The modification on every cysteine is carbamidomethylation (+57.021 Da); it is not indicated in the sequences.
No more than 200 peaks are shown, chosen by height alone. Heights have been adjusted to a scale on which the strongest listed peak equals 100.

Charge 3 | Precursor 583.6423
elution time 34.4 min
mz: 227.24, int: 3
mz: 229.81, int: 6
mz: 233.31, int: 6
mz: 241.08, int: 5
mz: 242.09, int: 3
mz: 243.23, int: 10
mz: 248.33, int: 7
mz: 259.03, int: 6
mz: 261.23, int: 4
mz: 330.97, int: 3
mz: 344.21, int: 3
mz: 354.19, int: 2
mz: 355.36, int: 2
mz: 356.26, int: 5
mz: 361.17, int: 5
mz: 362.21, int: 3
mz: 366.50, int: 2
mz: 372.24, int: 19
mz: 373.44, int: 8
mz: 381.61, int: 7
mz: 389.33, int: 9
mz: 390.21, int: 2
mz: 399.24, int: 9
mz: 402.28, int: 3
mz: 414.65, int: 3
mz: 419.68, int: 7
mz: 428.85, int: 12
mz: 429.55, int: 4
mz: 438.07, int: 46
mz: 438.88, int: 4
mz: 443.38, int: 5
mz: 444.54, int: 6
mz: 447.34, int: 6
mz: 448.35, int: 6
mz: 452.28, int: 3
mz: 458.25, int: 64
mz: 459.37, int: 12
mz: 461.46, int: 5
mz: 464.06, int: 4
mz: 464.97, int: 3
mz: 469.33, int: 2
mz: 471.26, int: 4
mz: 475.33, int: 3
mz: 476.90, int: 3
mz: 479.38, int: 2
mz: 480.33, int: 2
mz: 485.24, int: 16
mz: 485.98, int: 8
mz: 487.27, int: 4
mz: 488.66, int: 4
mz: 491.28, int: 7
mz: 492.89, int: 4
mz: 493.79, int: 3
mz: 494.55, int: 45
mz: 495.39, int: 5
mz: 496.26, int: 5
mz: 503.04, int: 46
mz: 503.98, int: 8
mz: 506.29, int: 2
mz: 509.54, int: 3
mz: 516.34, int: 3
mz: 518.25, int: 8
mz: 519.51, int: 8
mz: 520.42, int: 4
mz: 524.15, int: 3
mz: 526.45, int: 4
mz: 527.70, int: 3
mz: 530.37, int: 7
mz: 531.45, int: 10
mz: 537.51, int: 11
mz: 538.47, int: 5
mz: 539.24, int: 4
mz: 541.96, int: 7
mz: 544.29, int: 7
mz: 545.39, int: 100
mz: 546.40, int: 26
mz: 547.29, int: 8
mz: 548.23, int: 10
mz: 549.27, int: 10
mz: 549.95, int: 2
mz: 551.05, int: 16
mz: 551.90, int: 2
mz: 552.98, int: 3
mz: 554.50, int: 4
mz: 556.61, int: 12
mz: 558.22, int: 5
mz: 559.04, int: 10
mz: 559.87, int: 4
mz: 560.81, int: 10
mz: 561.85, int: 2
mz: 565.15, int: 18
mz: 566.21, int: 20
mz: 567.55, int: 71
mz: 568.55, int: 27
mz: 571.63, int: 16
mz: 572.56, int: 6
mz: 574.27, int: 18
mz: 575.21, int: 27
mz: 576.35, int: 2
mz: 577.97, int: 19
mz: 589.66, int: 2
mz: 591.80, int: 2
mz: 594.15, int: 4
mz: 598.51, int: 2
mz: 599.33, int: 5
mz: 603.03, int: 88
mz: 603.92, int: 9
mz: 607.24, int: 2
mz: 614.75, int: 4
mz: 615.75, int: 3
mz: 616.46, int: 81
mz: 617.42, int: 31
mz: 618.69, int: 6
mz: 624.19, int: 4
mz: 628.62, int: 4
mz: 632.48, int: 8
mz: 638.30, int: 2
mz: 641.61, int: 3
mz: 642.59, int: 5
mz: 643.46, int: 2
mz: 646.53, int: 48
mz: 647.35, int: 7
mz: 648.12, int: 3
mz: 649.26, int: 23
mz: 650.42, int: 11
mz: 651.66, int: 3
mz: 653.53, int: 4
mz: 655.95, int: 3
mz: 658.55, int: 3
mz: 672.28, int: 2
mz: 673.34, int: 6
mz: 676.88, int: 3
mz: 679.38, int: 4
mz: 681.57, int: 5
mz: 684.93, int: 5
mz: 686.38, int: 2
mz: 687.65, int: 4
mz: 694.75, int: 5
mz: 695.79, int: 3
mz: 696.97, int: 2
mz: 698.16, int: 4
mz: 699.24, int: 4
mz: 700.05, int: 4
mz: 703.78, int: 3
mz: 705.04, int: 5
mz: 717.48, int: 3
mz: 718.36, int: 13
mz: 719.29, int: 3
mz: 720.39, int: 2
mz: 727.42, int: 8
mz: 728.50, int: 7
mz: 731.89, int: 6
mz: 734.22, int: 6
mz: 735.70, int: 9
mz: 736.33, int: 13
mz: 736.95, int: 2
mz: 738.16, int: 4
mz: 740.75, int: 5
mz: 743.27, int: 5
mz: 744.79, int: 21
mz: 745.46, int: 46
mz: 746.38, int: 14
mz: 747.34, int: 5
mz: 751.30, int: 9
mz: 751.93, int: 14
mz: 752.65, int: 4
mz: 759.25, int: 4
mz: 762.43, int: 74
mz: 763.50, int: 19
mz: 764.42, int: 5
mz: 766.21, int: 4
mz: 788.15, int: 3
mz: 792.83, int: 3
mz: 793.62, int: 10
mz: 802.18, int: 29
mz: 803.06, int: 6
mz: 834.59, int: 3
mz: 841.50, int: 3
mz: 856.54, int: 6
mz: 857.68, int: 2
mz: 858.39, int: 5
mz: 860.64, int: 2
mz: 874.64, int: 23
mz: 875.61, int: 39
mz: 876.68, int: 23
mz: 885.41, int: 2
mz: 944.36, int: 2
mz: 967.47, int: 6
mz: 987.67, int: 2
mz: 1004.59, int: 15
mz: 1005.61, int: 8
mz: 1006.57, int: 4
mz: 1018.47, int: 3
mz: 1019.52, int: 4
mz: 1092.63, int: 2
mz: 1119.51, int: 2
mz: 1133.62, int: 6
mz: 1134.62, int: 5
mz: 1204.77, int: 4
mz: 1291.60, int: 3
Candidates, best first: {"FIQEMLLEEASPITK": "99%"}
Chemical formula: C79H129N17O25S | Mass error: -0.9 ppm | Matched intensity: 55% | Bond coverage: 12 of 14 | Residues whose order the peaks leave open: F1-I2, P12-I13
Assignments: 458.25 y4, 545.39 y5, 616.46 y6, 745.46 y7, 874.64 y8, 438.07 y8++, 494.55 y9++, 551.05 y10++, 744.79 y13++, 261.23 b2, 389.33 b3, 518.25 b4, 649.26 b5, 762.43 b6, 875.61 b7, 1004.59 b8, 503.04 b8++, 1133.62 b9, 567.55 b9++, 603.03 b10++, 1291.60 b11, 646.53 b11++, 751.30 b13++, 802.18 b14++, 243.23 b2-H2O, 372.24 b3-NH3, 577.97 p-H2O+++, 390.21 b3 iso1, 459.37 y4 iso1, 546.40 y5 iso1, 617.42 y6 iso1, 650.42 b5 iso1, 746.38 y7 iso1, 763.50 b6 iso1, 876.68 b7 iso1, 1005.61 b8 iso1

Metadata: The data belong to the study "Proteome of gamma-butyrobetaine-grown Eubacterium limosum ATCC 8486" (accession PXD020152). The sample is from Eubacterium limosum. The proteins had been digested by trypsin. Tandem mass spectra were obtained on Orbitrap Fusion. Fragment tolerance: 0.5 m/z.